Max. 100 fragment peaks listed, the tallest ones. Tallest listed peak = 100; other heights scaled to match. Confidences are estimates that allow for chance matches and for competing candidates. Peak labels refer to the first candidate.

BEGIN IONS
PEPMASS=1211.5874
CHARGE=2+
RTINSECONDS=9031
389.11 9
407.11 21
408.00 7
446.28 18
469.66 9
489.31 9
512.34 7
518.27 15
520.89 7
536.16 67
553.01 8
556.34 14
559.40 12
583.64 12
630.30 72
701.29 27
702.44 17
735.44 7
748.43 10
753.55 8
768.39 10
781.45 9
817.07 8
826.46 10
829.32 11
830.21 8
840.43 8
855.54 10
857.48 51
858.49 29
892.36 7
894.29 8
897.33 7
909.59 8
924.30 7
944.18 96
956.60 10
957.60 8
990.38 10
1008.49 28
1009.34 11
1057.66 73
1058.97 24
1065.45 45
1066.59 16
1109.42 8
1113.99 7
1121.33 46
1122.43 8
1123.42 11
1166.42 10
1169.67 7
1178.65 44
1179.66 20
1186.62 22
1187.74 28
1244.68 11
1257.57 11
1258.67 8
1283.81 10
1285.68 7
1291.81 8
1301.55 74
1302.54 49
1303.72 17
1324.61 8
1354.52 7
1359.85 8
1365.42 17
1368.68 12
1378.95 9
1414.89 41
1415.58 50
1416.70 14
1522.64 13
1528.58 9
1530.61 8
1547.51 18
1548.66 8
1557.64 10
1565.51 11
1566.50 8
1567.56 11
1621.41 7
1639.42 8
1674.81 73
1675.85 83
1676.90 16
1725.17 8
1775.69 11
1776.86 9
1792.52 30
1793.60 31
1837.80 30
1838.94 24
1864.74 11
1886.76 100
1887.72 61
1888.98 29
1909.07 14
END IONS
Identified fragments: 446.28 y_4, 559.40 y_5 +L, 630.30 y_6 +A, 857.48 y_8 +NI, 956.60 y_9 +V, 1057.66 y_10 +T, 1186.62 y_11 +E, 1301.55 y_12 +D, 1414.89 y_13 +L, 1674.81 y_15 +PY, 1886.76 y_17 +PD, 944.18 y_17^2+, 407.11 b_3 +DYQ, 536.16 b_4 +E, 748.43 b_6 +PD, 1121.33 b_9 +PYL, 1365.42 b_11 +DE, 1565.51 b_13 +TV, 1792.52 b_15 +NI, 840.43 y_8-NH3, 1169.67 y_11-NH3, 389.11 b_3-H2O, 518.27 b_4-H2O, 990.38 b_8-H2O, 1547.51 b_13-H2O, 1775.69 b_15-NH3, 817.07 a_7, 1008.49 b_8 or y_18^2+, 408.00 b_3 iso1, 858.49 y_8 iso1, 957.60 y_9 iso1, 1122.43 b_9 iso1, 1302.54 y_12 iso1, 1566.50 b_13 iso1, 1675.85 y_15 iso1, 1776.86 b_15-NH3 iso1, 1793.60 b_15 iso1, 1887.72 y_17 iso1
ID: DYQEPDPYLDETVNIALDLAK
Estimated probability: 0.99
Modifications: none
Precursor error: +0.6 ppm
Bond coverage: 12 of 20
Protein match: Tail-specific protease (prc, P23865)
Residues: 648-668
Residues the ladder does not order: D1-Q3, P5-D6, P7-Y8, N14-I15, D18-K21

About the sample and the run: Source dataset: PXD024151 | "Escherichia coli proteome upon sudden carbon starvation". Origin (species): Escherichia coli. Recorded for this sample: material: cells. Enzymatic digestion was performed using trypsin. MS instrument: LTQ Orbitrap Elite | fragmentation: CID. MS2 resolution: low (0.5 m/z tolerance).